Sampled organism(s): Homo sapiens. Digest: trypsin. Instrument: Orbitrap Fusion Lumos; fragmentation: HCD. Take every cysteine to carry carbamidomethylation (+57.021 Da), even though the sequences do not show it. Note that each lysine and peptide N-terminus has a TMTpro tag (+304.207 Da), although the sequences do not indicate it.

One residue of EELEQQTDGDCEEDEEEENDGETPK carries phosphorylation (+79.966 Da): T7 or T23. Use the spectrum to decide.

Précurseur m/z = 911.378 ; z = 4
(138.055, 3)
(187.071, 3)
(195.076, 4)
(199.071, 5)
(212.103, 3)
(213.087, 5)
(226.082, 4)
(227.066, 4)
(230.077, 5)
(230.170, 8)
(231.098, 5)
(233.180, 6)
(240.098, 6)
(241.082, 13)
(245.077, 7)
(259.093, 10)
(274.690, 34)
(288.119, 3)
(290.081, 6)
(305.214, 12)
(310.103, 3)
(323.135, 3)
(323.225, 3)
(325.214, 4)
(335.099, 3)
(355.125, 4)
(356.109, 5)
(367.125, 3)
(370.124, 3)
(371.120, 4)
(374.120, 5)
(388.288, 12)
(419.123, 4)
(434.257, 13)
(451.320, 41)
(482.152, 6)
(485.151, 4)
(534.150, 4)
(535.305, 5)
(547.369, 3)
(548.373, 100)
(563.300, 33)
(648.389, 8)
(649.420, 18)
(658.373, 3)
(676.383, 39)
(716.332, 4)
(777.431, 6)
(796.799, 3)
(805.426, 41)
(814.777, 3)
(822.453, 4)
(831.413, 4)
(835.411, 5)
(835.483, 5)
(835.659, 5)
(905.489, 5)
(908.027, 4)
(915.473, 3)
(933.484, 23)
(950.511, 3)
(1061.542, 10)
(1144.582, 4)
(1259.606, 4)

y3++ at 325.214, y3 at 649.420 and y5 at 835.483 will fit T7 but will not fit T23. EELEQQT[Phospho]DGDCEEDEEEENDGETPK, with T7 as the site.

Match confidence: 99%
Annotation: 548.373 = y2, 805.426 = b4, 451.320 = y1, 676.383 = b3, 274.690 = y2++, 563.300 = b2, 933.484 = b5, 649.420 = y3, 241.082 = int(EE-H2O), 434.257 = b1, 305.214 = cleaved tag, 259.093 = int(EE), 1061.542 = b6, 648.389 = a3, 245.077 = int(ED), 290.081 = int(CE), 777.431 = a4, 835.483 = y5, 356.109 = int(EED-H2O), 374.120 = int(EED), 230.077 = int(ND), 231.098 = int(ET), 213.087 = int(ET-H2O), 905.489 = a5, 535.305 = a2, 1144.582 = b7-H3PO4, 325.214 = y3++, 534.150 = int(DCEE), 419.123 = int(CEE), 1259.606 = b8-H3PO4, 227.066 = int(ED-H2O), 187.071 = int(GE), 950.511 = y6, 915.473 = b5-H2O, 658.373 = b3-H2O, 288.119 = int(GET)